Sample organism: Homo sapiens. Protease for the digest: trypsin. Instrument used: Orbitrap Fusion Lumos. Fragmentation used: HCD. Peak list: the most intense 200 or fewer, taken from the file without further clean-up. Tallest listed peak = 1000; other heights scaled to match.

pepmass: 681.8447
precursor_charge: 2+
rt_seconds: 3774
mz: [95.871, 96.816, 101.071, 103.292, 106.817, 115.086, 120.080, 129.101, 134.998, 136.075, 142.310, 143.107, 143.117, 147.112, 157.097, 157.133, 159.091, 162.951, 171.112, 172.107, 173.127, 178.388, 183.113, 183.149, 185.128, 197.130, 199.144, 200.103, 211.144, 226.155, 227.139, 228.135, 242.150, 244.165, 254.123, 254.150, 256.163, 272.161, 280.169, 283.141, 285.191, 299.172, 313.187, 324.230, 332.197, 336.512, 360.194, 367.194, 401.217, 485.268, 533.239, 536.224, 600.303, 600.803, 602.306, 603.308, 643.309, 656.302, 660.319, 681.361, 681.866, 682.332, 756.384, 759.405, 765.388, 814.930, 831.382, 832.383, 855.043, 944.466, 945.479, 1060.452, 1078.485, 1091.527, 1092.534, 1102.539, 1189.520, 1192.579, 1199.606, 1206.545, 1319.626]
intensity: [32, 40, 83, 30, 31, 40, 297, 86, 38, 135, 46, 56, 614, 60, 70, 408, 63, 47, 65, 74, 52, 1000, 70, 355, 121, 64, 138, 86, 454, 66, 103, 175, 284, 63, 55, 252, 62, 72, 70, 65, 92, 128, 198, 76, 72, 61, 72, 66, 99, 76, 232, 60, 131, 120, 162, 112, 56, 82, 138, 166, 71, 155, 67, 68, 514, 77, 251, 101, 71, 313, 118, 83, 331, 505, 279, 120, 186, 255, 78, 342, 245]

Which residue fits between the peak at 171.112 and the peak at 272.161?
Observed 101.049, residue mass 101.048, matched to threonine (T).

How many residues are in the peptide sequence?
Number of residues: 11.

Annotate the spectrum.
y(5) (602.306) | y(7) +ND (831.382) | y(8) +I (944.466) | y(10) +TF (1192.579) | b(1) +[Carbamidomethyl]-L (171.112) | b(2) +T (272.161) | b(9) (1091.527) | b(2)-H2O (254.150) | b(3)-H2O (401.217) | a(1) (143.117) | a(2) (244.165) | imm(F) (120.080) | y(5) M+1 (603.308) | y(7) M+1 (832.383) | b(9) M+1 (1092.534)

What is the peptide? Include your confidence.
{"[Carbamidomethyl]-LTFINDLC[Carbamidomethyl]GPR": 0.85}

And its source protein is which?
Extracellular matrix protein 1 (ECM1, Q16610), residues 466 to 476.

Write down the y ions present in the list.
y5, y7, y8 and y10.